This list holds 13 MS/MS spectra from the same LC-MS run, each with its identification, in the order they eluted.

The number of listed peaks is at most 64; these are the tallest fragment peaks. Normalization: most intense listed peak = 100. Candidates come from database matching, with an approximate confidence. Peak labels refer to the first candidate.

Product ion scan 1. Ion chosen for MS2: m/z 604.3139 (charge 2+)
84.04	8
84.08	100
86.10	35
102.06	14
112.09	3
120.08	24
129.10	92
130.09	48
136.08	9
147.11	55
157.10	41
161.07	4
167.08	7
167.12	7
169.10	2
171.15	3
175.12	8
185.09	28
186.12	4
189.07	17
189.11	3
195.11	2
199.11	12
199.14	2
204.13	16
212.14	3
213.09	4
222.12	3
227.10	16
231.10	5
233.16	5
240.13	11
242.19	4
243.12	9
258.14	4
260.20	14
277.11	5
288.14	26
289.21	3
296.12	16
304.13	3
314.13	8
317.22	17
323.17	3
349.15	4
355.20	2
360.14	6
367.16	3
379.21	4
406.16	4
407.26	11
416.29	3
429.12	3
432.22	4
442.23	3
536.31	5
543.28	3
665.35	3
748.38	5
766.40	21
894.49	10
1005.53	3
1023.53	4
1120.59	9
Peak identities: y(1) +K = 147.11, y(2) +L = 260.20, y(3) +F = 407.26, y(4) +E = 536.31, y(5) +E = 665.35, y(6) +T = 766.40, y(7) +K = 894.49, y(8) +E = 1023.53, y(9) +P = 1120.59, b(2) +SP = 185.09, b(3) +E = 314.13, b(4) +K = 442.23, b(5) +T = 543.28, y(1)-H2O = 129.10, y(1)-NH3 = 130.09, y(2)-H2O = 242.19, y(6)-H2O = 748.38, y(8)-H2O = 1005.53, b(2)-H2O = 167.08, b(3)-H2O = 296.12, a(2) = 157.10, int PE-CO = 199.11, int TE-H2O = 213.09, int PE = 227.10, int TE = 231.10, int EK-H2O = 240.13, int EK = 258.14, int PEK = 355.20, int TEE = 360.14, int EEF = 406.16, E-H2O immonium = 84.04, K-NH3 immonium = 84.08, L/I immonium = 86.10, E immonium = 102.06, F immonium = 120.08
Possible peptides:
1. SPEKTEEFLK (firm)
Modified residues: none
Chemical formula: C54H86N12O19
Calculated monoisotopic mass: 1206.6132 Da
Error: +0.0 ppm
Explained intensity: 78%
Bond coverage: 9 of 9
Protein match: 6-phosphogluconate dehydrogenase, decarboxylating (gnd, A0A0B6AER6)
Protein's organism: Priestia megaterium

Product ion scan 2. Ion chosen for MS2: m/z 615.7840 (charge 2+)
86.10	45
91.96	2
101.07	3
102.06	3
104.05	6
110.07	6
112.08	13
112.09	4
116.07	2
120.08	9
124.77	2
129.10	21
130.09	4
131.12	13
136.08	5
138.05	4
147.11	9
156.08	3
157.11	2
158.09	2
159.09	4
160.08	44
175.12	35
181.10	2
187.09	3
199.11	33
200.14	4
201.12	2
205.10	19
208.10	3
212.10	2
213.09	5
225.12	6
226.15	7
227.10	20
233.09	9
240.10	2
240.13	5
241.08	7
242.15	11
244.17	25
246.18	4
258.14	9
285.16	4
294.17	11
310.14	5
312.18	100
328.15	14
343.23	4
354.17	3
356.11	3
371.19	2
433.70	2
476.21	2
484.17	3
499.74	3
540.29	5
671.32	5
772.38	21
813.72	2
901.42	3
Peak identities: y(1) +R = 175.12, y(2) +H = 312.18, y(4) +ID = 540.29, y(5) +M = 671.32, y(6) +T = 772.38, y(7) +E = 901.42, y(8)^2+ +P = 499.74, b(2) +MT = 233.09, y(1)-H2O = 157.11, y(1)-NH3 = 158.09, y(2)-H2O = 294.17, a(2) = 205.10, int TP-H2O = 181.10, int TP = 199.11, int PE = 227.10, int TPE-H2O = 310.14, int TPE = 328.15, L/I immonium = 86.10, E immonium = 102.06, M immonium = 104.05, H immonium = 110.07, R-NH3 immonium = 112.09
Possible peptides:
1. MTPETMIDHR (firm)
Modified residues: none
Chemical formula: C50H83N15O17S2
Calculated monoisotopic mass: 1229.5533 Da
Error: +0.1 ppm
Explained intensity: 58%
Bond coverage: 7 of 9
Protein match: UPF0358 protein BG04_3661 (BG04_3661, A0A0B6AE67)
Protein's organism: Priestia megaterium

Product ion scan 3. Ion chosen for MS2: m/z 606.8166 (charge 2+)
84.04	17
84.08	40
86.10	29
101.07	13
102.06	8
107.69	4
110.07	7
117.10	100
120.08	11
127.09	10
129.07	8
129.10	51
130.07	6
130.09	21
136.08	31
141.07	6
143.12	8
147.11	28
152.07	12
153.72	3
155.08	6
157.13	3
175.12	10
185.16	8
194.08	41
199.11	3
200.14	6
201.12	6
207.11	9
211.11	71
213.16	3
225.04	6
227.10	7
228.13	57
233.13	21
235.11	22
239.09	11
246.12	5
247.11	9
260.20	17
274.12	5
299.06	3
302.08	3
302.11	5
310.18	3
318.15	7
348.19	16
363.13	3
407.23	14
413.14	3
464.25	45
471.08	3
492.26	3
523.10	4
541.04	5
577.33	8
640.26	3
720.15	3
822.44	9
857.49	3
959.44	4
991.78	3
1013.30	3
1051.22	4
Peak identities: y(1) +K = 147.11, y(2) +Y = 310.18, y(3) +P = 407.23, y(4) +G = 464.25, y(5) +I = 577.33, y(8) +SSA = 822.44, b(2) +VQ = 228.13, y(1)-H2O = 129.10, y(1)-NH3 = 130.09, b(2)-NH3 = 211.11, a(2) = 200.14, int GPY = 318.15, Q-NH3 immonium = 84.04, K-NH3 immonium = 84.08, L/I immonium = 86.10, Q immonium = 101.07, Y immonium = 136.08
Possible peptides:
1. VQYSSAIGPYK (firm)
Modified residues: none
Chemical formula: C56H85N13O17
Calculated monoisotopic mass: 1211.6186 Da
Error: +0.0 ppm
Explained intensity: 50%
Bond coverage: 7 of 10
Protein match: Glutamate dehydrogenase (BG04_4022, A0A0B6AX51)
Protein's organism: Priestia megaterium

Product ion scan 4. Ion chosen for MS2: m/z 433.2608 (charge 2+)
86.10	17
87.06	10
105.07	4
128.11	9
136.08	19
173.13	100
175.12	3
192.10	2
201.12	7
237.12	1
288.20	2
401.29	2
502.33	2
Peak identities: y(1) +R = 175.12, y(2) +L = 288.20, y(3) +I = 401.29, y(4) +T = 502.33, b(2) +SI = 201.12, a(2) = 173.13, L/I immonium = 86.10, Y immonium = 136.08
Possible peptides:
1. SIYTILR (firm)
Modified residues: none
Chemical formula: C40H68N10O11
Calculated monoisotopic mass: 864.5069 Da
Error: +0.2 ppm
Explained intensity: 86%
Bond coverage: 5 of 6
Protein match: Small ribosomal subunit protein uS10 (rpsJ, A0A0B6A6S5)
Protein's organism: Priestia megaterium

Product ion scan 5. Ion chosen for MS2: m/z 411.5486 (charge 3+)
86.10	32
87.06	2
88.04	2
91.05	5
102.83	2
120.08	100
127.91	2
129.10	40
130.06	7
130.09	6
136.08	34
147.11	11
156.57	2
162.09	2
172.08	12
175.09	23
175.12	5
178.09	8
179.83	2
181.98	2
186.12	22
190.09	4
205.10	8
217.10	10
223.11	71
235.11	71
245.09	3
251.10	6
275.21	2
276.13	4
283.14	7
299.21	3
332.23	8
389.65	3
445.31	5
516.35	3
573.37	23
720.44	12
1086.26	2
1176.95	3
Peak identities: y(1) +K = 147.11, y(2) +K = 275.21, y(3) +G = 332.23, y(4) +L = 445.31, y(5) +A = 516.35, y(6) +G = 573.37, y(7) +F = 720.44, y(1)-H2O = 129.10, y(1)-NH3 = 130.09, b(2)-H2O = 245.09, a(1) = 88.04, a(2) = 235.11, int GK = 186.12, int FG = 205.10, int SY-CO = 223.11, int SY = 251.10, int FGA = 276.13, int LGK = 299.21, L/I immonium = 86.10, F immonium = 120.08, Y immonium = 136.08
Possible peptides:
1. DFSYFGALGKK (firm)
Modified residues: none
Chemical formula: C59H85N13O16
Calculated monoisotopic mass: 1231.6237 Da
Error: +0.2 ppm
Explained intensity: 82%
Bond coverage: 7 of 10
Protein match: Redox-sensing transcriptional repressor Rex (rex, A0A0B6AQU4)
Protein's organism: Priestia megaterium

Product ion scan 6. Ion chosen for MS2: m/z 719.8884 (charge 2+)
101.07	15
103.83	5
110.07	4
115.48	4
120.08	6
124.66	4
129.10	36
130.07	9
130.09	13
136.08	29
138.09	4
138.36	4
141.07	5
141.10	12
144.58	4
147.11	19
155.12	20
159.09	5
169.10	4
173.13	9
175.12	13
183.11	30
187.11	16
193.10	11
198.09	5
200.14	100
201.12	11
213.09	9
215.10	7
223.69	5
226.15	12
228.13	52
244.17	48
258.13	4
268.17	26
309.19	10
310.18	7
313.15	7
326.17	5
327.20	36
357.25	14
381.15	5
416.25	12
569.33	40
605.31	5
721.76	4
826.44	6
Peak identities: y(1) +K = 147.11, y(2) +P = 244.17, y(3) +L = 357.25, y(5) +PD = 569.33, y(7) +AW = 826.44, b(2) +NL = 228.13, b(3) +V = 327.20, y(1)-H2O = 129.10, y(1)-NH3 = 130.09, y(2)-H2O = 226.15, b(3)-H2O = 309.19, b(3)-NH3 = 310.18, a(2) = 200.14, int VT-CO = 173.13, int VT-H2O = 183.11, int VT = 201.12, int PD = 213.09, int AW = 258.13, int PDL = 326.17, Q immonium = 101.07, W immonium = 159.09
Possible peptides:
1. NLVTGQAWPDLPK (firm)
Modified residues: none
Chemical formula: C66H103N17O19
Calculated monoisotopic mass: 1437.7616 Da
Error: +0.4 ppm
Explained intensity: 68%
Bond coverage: 7 of 12
Protein match: Intracellular protease, PfpI family protein (BG04_5105, A0A0B6ABE3)
Protein's organism: Priestia megaterium

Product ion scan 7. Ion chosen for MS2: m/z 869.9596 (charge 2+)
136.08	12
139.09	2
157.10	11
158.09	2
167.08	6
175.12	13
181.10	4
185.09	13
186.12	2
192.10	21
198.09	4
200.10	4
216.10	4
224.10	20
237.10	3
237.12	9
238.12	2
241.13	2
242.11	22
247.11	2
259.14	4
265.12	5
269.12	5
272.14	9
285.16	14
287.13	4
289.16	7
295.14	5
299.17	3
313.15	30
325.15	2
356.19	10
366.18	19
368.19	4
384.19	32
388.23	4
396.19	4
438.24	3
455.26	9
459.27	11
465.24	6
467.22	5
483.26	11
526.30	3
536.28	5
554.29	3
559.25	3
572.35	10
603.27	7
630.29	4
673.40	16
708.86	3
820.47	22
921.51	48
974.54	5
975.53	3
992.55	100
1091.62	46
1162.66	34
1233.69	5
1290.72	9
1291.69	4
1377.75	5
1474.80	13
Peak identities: y(1) +R = 175.12, y(2) +N = 289.16, y(3) +V = 388.23, y(4) +A = 459.27, y(5) +L = 572.35, y(6) +T = 673.40, y(7) +F = 820.47, y(8) +T = 921.51, y(9) +A = 992.55, y(10) +V = 1091.62, y(11) +A = 1162.66, y(12) +A = 1233.69, y(13) +G = 1290.72, y(14) +S = 1377.75, y(15) +P = 1474.80, b(2) +YT = 265.12, y(1)-NH3 = 158.09, y(2)-NH3 = 272.14, y(9)-H2O = 974.54, y(9)-NH3 = 975.53, b(2)-H2O = 247.11, b(6)-H2O = 559.25, b(7)-H2O = 630.29, a(2) = 237.12, int PS-CO = 157.10, int PS-H2O = 167.08, int PS = 185.09, int SGA-H2O = 198.09, int GAA = 200.10, int SGA = 216.10, int PSG-H2O = 224.10, int PSG = 242.11, int AVN = 285.16, int SGAA = 287.13, int GAAV = 299.17, int PSGA = 313.15, int PSGAA = 384.19, int PSGAAV = 483.26, Y immonium = 136.08
Possible peptides:
1. YTPSGAAVATFTLAVNR (firm)
Modified residues: none
Chemical formula: C78H123N21O24
Calculated monoisotopic mass: 1737.9050 Da
Error: -0.2 ppm
Explained intensity: 81%
Bond coverage: 15 of 16
Protein match: Single-stranded DNA-binding protein (ssb, A0A0B6A5N1)
Protein's organism: Priestia megaterium

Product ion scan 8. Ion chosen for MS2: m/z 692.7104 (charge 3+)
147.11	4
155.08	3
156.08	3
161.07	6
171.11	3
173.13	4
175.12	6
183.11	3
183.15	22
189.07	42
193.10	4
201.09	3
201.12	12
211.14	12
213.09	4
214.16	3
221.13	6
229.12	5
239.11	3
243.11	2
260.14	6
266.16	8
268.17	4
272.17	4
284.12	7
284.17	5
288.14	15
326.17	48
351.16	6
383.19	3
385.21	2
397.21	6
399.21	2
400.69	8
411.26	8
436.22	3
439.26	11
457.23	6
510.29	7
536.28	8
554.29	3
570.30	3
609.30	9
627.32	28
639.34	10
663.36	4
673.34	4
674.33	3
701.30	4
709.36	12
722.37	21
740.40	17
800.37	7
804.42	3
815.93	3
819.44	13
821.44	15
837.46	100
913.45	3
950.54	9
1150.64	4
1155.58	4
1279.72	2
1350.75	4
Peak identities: y(1) +K = 147.11, y(2) +H = 284.17, y(3) +T = 385.21, y(5) +AN = 570.30, y(6) +G = 627.32, y(7) +L = 740.40, y(8) +P = 837.46, y(9) +I = 950.54, y(11) +TV = 1150.64, y(12) +E = 1279.72, y(13) +A = 1350.75, b(2) +MG = 189.07, b(3) +V = 288.14, y(2)-H2O = 266.16, y(6)-H2O = 609.30, y(8)-H2O = 819.44, a(2) = 161.07, a(3) = 260.14, int LG = 171.11, int TV-CO = 173.13, int TV-H2O = 183.11, int PL-CO = 183.15, int AE = 201.09, int TV = 201.12, int PL = 211.14, int LD = 229.12, int TH = 239.11, int PLG = 268.17, int PLD = 326.17, int TVIP = 411.26, int PLDI = 439.26, int PLDIA = 510.29, int PLGANT = 554.29, int PLDIAE = 639.34
Possible peptides:
1. MGVPLDIAETVIPLGANTHK (firm)
Modified residues: none
Chemical formula: C92H154N24O28S
Calculated monoisotopic mass: 2075.1085 Da
Error: +0.4 ppm
Explained intensity: 73%
Bond coverage: 13 of 19
Protein match: Dicarboxylate symporter family protein (BG04_4719, A0A0B6ACG6)
Protein's organism: Priestia megaterium

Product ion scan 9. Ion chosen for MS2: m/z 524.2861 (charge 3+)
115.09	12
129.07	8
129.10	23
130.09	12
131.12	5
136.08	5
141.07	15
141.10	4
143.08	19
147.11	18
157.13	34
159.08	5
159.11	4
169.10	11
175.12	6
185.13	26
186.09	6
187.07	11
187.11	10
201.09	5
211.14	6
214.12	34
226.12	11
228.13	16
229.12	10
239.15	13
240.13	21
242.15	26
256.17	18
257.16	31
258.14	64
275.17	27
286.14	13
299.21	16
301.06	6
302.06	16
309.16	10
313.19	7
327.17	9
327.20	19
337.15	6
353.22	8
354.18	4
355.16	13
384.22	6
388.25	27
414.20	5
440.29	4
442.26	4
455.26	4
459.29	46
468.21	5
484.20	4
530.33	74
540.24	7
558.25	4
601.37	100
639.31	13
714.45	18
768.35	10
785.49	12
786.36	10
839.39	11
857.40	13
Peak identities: y(1) +K = 147.11, y(2) +Q = 275.17, y(3) +L = 388.25, y(4) +A = 459.29, y(5) +A = 530.33, y(6) +A = 601.37, y(7) +L = 714.45, y(8) +A = 785.49, b(2) +AD = 187.07, b(3) +V = 286.14, b(4) +Q = 414.20, b(6) +GS = 558.25, b(8) +VE = 786.36, b(9) +A = 857.40, y(1)-H2O = 129.10, y(1)-NH3 = 130.09, y(2)-H2O = 257.16, y(4)-NH3 = 442.26, b(6)-H2O = 540.24, b(7)-H2O = 639.31, b(8)-H2O = 768.35, b(9)-H2O = 839.39, a(2) = 159.08, a(3) = 258.14, int AA-CO = 115.09, int AA = 143.08, int AL-CO = 157.13, int SV-CO = 159.11, int SV-H2O = 169.10, int AL = 185.13, int QG = 186.09, int SV = 187.11, int EA = 201.09, int AAA = 214.12, int VQ = 228.13, int VE = 229.12, int LQ = 242.15, int ALA = 256.17, int ALQ = 313.19, int ALAA = 327.20, int AALQ = 384.22
Possible peptides:
1. ADVQGSVEALAAALQK (firm)
Modified residues: none
Chemical formula: C67H115N19O24
Calculated monoisotopic mass: 1569.8362 Da
Error: +0.1 ppm
Explained intensity: 80%
Bond coverage: 12 of 15
Protein match: Translation initiation factor IF-2 (infB, A0A0B6AWK9)
Protein's organism: Priestia megaterium

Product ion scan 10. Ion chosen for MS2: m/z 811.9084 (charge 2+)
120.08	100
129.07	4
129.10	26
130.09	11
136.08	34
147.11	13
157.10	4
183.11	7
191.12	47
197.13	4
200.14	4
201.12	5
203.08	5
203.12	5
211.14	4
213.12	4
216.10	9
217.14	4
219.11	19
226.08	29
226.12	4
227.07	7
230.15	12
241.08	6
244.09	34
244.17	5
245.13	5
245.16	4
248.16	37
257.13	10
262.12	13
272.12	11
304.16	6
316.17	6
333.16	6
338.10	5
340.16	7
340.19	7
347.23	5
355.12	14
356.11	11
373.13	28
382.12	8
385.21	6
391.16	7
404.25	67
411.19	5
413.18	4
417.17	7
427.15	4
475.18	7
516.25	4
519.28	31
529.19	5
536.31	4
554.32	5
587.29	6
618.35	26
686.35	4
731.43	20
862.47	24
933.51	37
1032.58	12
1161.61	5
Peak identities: y(1) +K = 147.11, y(2) +T = 248.16, y(3) +V = 347.23, y(4) +G = 404.25, y(5) +D = 519.28, y(6) +V = 618.35, y(7) +L = 731.43, y(8) +M = 862.47, y(9) +A = 933.51, y(10) +V = 1032.58, y(11) +E = 1161.61, b(2) +AF = 219.11, b(3) +N = 333.16, y(1)-H2O = 129.10, y(1)-NH3 = 130.09, y(2)-H2O = 230.15, a(2) = 191.12, int GV = 157.10, int VT-H2O = 183.11, int VT = 201.12, int AM = 203.08, int NE-CO = 216.10, int ML-CO = 217.14, int NE-H2O = 226.08, int NE = 244.09, int ML = 245.13, int FN = 262.12, int VDG = 272.12, int AML = 316.17, int NEE-H2O = 355.12, int NEE = 373.13, int LVDG = 385.21, int FNE = 391.16, F immonium = 120.08
Possible peptides:
1. AFNEEVAMLVDGVTK (firm)
Modified residues: none
Chemical formula: C71H115N17O24S
Calculated monoisotopic mass: 1621.8022 Da
Error: +0.1 ppm
Explained intensity: 78%
Bond coverage: 13 of 14
Protein match: GTP pyrophosphokinase (BG04_1623, A0A0B6AHU3)
Protein's organism: Priestia megaterium

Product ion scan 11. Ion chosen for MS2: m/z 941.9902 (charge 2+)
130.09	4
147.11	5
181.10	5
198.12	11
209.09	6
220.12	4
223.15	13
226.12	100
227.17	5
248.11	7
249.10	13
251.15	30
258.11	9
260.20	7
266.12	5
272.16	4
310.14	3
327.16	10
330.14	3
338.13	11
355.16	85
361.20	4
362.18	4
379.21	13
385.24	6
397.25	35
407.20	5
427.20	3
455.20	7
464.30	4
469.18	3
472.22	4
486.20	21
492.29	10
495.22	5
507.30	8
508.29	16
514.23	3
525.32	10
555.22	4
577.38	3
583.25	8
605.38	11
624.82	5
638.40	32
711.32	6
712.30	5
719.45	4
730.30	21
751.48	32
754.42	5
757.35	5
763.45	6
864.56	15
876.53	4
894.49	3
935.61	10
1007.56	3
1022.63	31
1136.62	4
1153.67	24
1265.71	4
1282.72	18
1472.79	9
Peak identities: y(1) +K = 147.11, y(2) +L = 260.20, y(3) +H = 397.25, y(4) +Q = 525.32, y(5) +L = 638.40, y(6) +I = 751.48, y(7) +I = 864.56, y(8) +A = 935.61, y(9) +S = 1022.63, y(10) +M = 1153.67, y(11) +E = 1282.72, y(13)^2+ +PQ = 754.42, b(6) = 730.30, y(1)-NH3 = 130.09, y(4)-H2O = 507.30, y(4)-NH3 = 508.29, b(4)-H2O = 455.20, b(5)-H2O = 583.25, b(6)-H2O = 712.30, int SAI = 272.16, int TPQ = 327.16, int PQE = 355.16, int LQH = 379.21, int SAII = 385.24, int PQEM = 486.20, int ILQH = 492.29
Possible peptides:
1. (pyro)-QYTPQEMSAIILQHLK (firm)
Modified residues: cyclisation to pyroglutamate on the N-terminus
Chemical formula: C85H135N21O25S
Calculated monoisotopic mass: 1881.9659 Da
Error: -0.0 ppm
Explained intensity: 57%
Bond coverage: 12 of 15
Protein match: Chaperone protein DnaK (dnaK, P05646)
Protein's organism: Priestia megaterium

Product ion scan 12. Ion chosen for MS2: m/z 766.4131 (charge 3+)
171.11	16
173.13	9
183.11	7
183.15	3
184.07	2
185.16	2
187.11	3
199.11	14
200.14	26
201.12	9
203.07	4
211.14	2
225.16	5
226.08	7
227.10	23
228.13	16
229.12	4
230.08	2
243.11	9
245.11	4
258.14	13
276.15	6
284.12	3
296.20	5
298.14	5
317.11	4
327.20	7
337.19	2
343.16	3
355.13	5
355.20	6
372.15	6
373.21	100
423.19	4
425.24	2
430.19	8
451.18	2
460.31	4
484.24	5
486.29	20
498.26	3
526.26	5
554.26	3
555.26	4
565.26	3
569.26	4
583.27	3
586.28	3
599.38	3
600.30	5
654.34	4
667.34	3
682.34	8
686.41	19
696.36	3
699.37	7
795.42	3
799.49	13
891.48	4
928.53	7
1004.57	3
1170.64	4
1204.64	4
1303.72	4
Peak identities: y(2) +EK = 276.15, y(3) +P = 373.21, y(3)^2+ = 187.11, y(4) +L = 486.29, y(5) +L = 599.38, y(6) +S = 686.41, y(7) +I = 799.49, y(8) +E = 928.53, y(10) +NQ = 1170.64, b(2) +VA = 171.11, b(6) = 586.28, b(7) +L = 699.37, y(2)-H2O = 258.14, y(3)-H2O = 355.20, b(6)-NH3 = 569.26, b(7)-NH3 = 682.34, b(8)-NH3 = 795.42, int SI-CO = 173.13, int SI-H2O = 183.11, int LP-CO = 183.15, int PE-CO = 199.11, int NL-CO = 200.14, int SI = 201.12, int SD = 203.07, int LP = 211.14, int PE = 227.10, int NL = 228.13, int LD = 229.12, int DN = 230.08, int NQ = 243.11, int SDN = 317.11, int DNL = 343.16, int NQE = 372.15, int SDNL = 430.19
Possible peptides:
1. VAVSDNLLDSINQEISLLPEK (firm)
Modified residues: none
Chemical formula: C100H169N25O36
Calculated monoisotopic mass: 2296.2162 Da
Error: +0.5 ppm
Explained intensity: 77%
Bond coverage: 11 of 20
Protein match: Phosphoenolpyruvate carboxylase (ppc, A0A0B6AKH4)
Protein's organism: Priestia megaterium

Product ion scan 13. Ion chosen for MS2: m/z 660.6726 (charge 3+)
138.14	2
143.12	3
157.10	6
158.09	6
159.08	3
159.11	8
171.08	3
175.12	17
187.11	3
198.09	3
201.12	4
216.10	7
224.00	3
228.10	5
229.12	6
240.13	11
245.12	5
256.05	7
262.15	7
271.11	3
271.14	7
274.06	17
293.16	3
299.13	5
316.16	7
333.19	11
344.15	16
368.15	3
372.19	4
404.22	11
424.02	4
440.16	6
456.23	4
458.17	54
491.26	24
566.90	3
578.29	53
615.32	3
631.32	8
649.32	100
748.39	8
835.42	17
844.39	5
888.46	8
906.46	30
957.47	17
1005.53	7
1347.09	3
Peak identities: y(1) +R = 175.12, y(2) +S = 262.15, y(3) +A = 333.19, y(4) +A = 404.22, y(5) +S = 491.26, y(6) +S = 578.29, y(7) +A = 649.32, y(8) +V = 748.39, y(9) +S = 835.42, y(10) +A = 906.46, y(11) +V = 1005.53, b(2) +GV = 157.10, b(3) +N = 271.14, b(4) +T = 372.19, y(1)-NH3 = 158.09, y(2)-NH3 = 245.12, y(3)-NH3 = 316.16, y(7)-H2O = 631.32, y(10)-H2O = 888.46, b(6)-NH3 = 615.32, b(8)-H2O = 844.39, b(9)-H2O = 957.47, int AS = 159.08, int SV-CO = 159.11, int SV = 187.11, int NT-H2O = 198.09, int LD-CO = 201.12, int NT = 216.10, int LD = 229.12, int LDD = 344.15
Possible peptides:
1. GVNTFLDDLVASVASSAASR (firm)
Modified residues: none
Chemical formula: C84H138N24O31
Calculated monoisotopic mass: 1978.9960 Da
Error: -0.0 ppm
Explained intensity: 75%
Bond coverage: 14 of 19
Protein match: Phosphatidylglycerophosphatase A family protein (BG04_3042, A0A0B6AHJ3)
Protein's organism: Priestia megaterium

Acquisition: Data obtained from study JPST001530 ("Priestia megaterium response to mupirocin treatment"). Sample origin: Priestia megaterium NBRC 15308 = ATCC 14581. Experimental condition: strain: NBRC 15308 (ATCC 14581). Proteins were subjected to digestion with trypsin. Spectra were acquired on Q Exactive.